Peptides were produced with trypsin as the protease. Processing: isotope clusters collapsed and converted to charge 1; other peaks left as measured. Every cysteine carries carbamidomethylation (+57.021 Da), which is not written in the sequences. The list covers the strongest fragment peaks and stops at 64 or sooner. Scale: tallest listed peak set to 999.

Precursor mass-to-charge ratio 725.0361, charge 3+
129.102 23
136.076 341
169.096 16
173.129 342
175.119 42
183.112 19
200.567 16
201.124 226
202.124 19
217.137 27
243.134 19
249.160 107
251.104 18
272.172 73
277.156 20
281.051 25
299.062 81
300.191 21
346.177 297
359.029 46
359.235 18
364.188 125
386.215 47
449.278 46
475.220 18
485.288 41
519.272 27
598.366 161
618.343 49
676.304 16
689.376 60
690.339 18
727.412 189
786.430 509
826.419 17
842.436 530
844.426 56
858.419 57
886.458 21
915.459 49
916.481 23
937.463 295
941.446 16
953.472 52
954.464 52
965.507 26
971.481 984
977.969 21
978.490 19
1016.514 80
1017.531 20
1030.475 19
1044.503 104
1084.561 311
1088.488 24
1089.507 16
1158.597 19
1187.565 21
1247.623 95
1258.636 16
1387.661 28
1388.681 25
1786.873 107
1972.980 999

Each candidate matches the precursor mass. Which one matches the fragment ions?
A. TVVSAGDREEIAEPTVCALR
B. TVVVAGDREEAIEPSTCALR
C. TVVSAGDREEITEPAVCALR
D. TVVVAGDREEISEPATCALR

Answer: C

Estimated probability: 99%
Peak assignments: internal PA at 169.096; a2 at 173.129; y1 at 175.119; b2-H2O at 183.112; b2 at 201.124; internal EI at 243.134; b3 at 300.191; y3 at 359.235; y4 at 519.272; y5 at 618.343; y6 at 689.376; y7 at 786.430; y15^2 at 858.419; b9 at 915.459; y17^2 at 937.463; y18-H2O^2 at 977.969; y18-NH3^2 at 978.490; y9 at 1016.514; b10 at 1044.503; b12 at 1258.636; b13 at 1387.661; y16 at 1786.873; y18 at 1972.980